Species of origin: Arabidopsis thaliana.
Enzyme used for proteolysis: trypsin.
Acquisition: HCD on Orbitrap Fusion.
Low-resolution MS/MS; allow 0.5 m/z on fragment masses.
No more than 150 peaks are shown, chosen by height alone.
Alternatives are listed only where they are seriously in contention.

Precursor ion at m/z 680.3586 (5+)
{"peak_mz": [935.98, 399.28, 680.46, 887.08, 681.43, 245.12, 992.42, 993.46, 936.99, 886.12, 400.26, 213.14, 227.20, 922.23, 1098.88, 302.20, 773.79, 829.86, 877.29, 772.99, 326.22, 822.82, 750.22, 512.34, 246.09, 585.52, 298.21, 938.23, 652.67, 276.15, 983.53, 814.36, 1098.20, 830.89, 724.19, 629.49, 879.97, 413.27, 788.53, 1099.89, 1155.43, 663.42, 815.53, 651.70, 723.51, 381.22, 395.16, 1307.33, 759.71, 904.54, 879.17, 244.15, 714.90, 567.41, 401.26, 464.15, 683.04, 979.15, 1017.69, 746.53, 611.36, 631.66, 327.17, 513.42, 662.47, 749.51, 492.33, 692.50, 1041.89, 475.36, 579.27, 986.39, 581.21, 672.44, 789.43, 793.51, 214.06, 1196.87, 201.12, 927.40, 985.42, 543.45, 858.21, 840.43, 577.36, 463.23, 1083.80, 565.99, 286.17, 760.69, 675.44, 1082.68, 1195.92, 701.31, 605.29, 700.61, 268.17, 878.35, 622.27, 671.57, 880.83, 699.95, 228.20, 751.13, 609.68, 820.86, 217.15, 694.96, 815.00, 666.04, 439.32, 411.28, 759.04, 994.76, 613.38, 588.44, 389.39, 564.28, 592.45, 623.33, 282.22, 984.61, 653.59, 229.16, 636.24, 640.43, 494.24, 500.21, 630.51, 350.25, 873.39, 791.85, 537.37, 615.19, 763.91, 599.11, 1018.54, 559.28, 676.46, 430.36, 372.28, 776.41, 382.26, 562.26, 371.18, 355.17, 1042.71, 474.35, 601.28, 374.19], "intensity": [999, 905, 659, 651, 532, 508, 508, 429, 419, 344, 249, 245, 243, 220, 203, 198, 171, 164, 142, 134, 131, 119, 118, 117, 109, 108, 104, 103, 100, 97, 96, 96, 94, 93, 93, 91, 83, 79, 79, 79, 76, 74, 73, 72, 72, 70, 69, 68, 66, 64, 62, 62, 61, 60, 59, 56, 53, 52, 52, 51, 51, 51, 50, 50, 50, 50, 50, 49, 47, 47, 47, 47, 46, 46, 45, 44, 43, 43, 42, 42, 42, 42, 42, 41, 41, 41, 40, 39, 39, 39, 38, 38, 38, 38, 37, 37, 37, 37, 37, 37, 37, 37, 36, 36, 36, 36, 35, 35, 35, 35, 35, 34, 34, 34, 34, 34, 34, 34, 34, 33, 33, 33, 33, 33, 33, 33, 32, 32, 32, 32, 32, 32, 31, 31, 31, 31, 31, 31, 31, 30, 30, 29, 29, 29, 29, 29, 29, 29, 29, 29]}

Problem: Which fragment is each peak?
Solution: 227.20 b(2), 245.12 y(2), 298.21 a(3), 302.20 y(3), 326.22 b(3), 381.22 y(4)-H2O, 399.28 y(4), 400.26 y(4) isotope, 512.34 y(5), 513.42 y(5) isotope, 640.43 y(6), 675.44 b(6), 788.53 b(7), 789.43 b(7) isotope, 886.12 b(16)^2+, 935.98 b(17)^2+, 992.42 b(18)^2+, 1098.20 b(20)^2+

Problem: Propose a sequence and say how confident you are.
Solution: LLVPDHIPRPPYVESGVLPDISSEFQIPGPE
Estimated confidence: confident
Next best: none in contention

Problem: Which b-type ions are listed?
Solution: b2, b3, b6, b7, b16, b17, b18 and b20.